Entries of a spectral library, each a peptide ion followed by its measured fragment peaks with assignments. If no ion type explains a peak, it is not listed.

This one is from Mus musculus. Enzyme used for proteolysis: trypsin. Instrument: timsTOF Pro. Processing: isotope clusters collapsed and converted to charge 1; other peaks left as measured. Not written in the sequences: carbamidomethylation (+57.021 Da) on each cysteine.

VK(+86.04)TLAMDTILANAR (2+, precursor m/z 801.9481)
286.212 22 a2
314.205 119 b2
360.198 37 y3
415.255 108 b3
431.237 29 y4
500.310 30 internal-K(+86.04)TLA
510.328 64 b4-H2O
528.337 38 b4
544.320 139 y5
581.366 15 b5-H2O
599.376 130 b5
657.403 34 y6
730.415 41 b6
758.450 18 y7
845.443 17 b7
873.476 229 y8
946.494 13 b8
1004.519 245 y9
1075.557 211 y10
1188.634 49 y11
1289.686 226 y12
1357.727 16 b12
1503.816 168 y13
1602.890 999 p
P(correct): 0.90